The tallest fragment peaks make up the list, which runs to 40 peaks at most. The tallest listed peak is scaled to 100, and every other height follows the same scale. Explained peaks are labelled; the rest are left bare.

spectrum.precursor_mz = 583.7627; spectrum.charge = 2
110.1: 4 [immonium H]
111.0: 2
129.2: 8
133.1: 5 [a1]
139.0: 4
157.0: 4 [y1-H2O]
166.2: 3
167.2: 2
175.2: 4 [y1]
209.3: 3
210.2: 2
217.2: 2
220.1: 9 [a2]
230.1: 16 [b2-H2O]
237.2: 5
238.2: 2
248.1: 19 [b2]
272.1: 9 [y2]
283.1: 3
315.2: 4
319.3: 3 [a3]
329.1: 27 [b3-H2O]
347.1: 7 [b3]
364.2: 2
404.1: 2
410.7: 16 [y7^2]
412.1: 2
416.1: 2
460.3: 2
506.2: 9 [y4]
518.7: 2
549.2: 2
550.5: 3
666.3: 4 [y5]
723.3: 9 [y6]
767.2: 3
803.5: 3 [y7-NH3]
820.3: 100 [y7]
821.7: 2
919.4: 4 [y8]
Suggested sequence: C[Carbamidomethyl]SVPGC[Carbamidomethyl]PHPR (firm)
Mods: carbamidomethylation on C1 and carbamidomethylation on C6; Theoretical neutral mass: 1165.5121 Da; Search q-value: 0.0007

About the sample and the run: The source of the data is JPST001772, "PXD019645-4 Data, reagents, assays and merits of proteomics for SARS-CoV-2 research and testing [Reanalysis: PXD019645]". Digested with trypsin. For these measurements the instrument was Orbitrap Fusion Lumos. Low-resolution MS/MS; allow 0.5 m/z on fragment masses.